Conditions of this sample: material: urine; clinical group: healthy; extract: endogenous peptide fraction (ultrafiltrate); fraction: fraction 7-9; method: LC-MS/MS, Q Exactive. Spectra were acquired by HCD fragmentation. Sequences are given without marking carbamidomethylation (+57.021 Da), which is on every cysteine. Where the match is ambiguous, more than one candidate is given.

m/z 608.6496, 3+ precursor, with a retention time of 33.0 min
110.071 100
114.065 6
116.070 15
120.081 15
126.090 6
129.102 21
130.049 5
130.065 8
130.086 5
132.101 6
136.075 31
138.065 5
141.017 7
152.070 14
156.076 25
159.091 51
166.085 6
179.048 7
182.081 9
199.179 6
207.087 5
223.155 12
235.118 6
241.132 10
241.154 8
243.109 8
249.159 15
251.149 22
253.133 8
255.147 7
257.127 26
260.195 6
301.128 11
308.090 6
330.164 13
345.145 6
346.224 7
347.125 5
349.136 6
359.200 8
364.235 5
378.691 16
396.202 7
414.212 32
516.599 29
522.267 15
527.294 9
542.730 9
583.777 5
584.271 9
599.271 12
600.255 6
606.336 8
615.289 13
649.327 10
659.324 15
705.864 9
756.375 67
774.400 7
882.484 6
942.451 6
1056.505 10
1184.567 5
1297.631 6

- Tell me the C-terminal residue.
  P, proline.

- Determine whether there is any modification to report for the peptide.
  No reportable modification.

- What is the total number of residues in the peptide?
  14 residues in total.

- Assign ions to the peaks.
  116.070 y1, 359.200 y3, 522.267 y4, 659.324 y5, 330.164 y5++, 756.375 y6, 378.691 y6++, 942.451 y7, 1056.505 y8, 1184.567 y9, 1297.631 y10, 649.327 y10++, 705.864 y11++, 774.400 y12++, 516.599 y12+++, 414.212 b3, 527.294 b4, 882.484 b7, 583.777 y9-H2O++, 584.271 y9-NH3++, 396.202 b3-H2O, 255.147 b4-H2O++, 249.159 a2, 223.155 int HL-CO, 235.118 int PH, 243.109 int QN, 251.149 int HL, 301.128 int YH, 364.235 int HLI, 110.071 imm H, 136.075 imm Y, 159.091 imm W

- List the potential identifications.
  LYHLIQNWPHYRSP
P(correct): 0.99
Alternatives: -